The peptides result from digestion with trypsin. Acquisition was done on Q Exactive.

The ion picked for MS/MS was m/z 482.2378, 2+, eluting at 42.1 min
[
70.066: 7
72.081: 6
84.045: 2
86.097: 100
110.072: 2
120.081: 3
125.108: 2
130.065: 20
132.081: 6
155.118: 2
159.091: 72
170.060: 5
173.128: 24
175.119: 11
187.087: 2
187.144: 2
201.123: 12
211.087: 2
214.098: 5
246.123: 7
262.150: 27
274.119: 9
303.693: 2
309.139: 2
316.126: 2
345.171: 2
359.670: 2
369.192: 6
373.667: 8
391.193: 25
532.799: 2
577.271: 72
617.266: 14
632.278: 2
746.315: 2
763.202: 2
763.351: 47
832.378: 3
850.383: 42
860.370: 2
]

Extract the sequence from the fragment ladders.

The precursor, m/z 482.2378 with charge state 2+, has neutral mass 962.461 Da.

y series, reading in from the C-terminus, initial value water plus a proton (19.018):
y1 175.119: +156.101 = R
y2 262.150: +87.031 = S
y3 391.193: +129.043 = E
y4 577.271: +186.078 = W
y5 763.351: +186.080 = W
y6 850.383: +87.032 = S
Delta (MH+ - last y): 113.09 = L/I

The match is the peptide LSWWESR. Its calculated mass is 962.461 Da. These steps cannot tell L from I.

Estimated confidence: 99%
Fragment ions: 84.05 = imm(E-H2O), 86.10 = imm(L/I), 159.09 = imm(W), 173.13 = a2+, 175.12 = y1+, 201.12 = b2+, 246.12 = internal-SW-CO, 262.15 = y2+, 274.12 = internal-SW, 316.13 = internal-WE, 369.19 = b3-H2O+, 373.67 = y5-NH3++, 391.19 = y3+, 577.27 = y4+, 763.35 = y5+, 832.38 = y6-H2O+, 850.38 = y6+